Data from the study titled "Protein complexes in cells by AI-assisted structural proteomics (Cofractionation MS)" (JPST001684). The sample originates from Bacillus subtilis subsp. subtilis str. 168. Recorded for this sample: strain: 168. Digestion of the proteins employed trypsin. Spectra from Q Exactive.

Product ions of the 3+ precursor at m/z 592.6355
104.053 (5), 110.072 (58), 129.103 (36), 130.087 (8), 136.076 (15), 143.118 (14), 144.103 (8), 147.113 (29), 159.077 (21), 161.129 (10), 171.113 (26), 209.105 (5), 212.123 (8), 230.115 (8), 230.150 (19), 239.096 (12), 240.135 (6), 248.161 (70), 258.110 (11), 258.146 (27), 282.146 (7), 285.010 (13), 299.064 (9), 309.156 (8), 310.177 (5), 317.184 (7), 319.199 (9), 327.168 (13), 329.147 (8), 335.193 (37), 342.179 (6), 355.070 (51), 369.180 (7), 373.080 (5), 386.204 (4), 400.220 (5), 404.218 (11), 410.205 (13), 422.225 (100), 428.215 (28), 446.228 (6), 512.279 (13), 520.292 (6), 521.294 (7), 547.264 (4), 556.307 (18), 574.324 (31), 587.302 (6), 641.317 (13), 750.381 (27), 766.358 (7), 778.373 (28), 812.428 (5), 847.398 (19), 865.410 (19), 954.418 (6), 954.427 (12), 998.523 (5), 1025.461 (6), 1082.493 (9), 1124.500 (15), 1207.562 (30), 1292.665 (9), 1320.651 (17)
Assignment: no reliable match
Neutral mass: 1774.885 Da